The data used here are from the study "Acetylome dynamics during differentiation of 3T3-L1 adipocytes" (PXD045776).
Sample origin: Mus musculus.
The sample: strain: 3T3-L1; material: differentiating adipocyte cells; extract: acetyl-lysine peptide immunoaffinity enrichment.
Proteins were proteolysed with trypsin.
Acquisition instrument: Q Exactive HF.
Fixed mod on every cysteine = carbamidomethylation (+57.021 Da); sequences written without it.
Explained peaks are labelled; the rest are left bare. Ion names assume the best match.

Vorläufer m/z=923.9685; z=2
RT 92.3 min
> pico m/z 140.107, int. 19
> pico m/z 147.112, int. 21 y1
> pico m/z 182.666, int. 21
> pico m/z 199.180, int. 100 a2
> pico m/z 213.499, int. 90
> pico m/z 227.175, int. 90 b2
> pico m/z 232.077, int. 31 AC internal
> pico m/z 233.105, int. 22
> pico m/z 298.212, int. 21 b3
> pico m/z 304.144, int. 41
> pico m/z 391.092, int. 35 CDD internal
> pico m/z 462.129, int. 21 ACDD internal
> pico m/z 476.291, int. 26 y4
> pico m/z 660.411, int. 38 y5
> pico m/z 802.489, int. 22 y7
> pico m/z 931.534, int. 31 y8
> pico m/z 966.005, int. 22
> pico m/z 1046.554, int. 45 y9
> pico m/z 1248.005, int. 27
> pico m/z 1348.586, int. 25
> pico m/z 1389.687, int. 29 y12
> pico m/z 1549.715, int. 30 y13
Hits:
1. ILACDDLDEAAK[+56.0262]MVVK, good, 90%
Modified residues: propionylation on K12
Intensity explained: 67%
Bond coverage: 9 of 15
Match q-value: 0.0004
Protein: Succinate--CoA ligase [ADP-forming] subunit beta, mitochondrial (Sucla2, Q9Z2I9)
Organism: Mus musculus
Order taken from the database: D5-L7, M13-V15